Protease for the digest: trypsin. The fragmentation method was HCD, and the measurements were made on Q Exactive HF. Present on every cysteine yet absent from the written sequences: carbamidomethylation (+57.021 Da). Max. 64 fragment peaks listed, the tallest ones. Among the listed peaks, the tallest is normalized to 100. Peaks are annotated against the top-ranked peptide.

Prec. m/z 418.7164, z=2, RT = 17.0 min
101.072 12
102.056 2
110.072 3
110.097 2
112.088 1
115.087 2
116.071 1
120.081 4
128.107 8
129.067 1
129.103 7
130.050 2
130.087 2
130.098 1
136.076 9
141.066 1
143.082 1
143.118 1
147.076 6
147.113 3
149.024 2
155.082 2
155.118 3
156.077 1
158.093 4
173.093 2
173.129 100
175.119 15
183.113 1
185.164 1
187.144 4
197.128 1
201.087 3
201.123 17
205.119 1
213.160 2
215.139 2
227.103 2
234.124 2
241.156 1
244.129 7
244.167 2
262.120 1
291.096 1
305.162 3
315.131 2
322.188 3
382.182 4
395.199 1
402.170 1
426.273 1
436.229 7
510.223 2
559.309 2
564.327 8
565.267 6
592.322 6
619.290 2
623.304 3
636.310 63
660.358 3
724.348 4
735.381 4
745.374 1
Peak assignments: 175.12 y1 +R | 322.19 y2 +F | 436.23 y3 +N | 565.27 y4 +E | 636.31 y5 +A | 735.38 y6 +V | 201.12 b2 +TV | 158.09 y1-NH3 | 305.16 y2-NH3 | 619.29 y5-NH3 | 183.11 b2-H2O | 173.13 a2 | 244.17 a3 | 173.09 AE-CO internal | 201.09 AE internal | 234.12 NF-CO internal | 262.12 NF internal | 315.13 AEN internal | 102.06 imm. E | 112.09 imm. R-NH3 | 120.08 imm. F
Shortlist:
1) TVAENFR: 0.99
Molecular formula: C36H57N11O12 | Calculated monoisotopic mass: 835.4188 Da | Precursor mass error: -0.7 ppm | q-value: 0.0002 | Order not shown by the fragments: none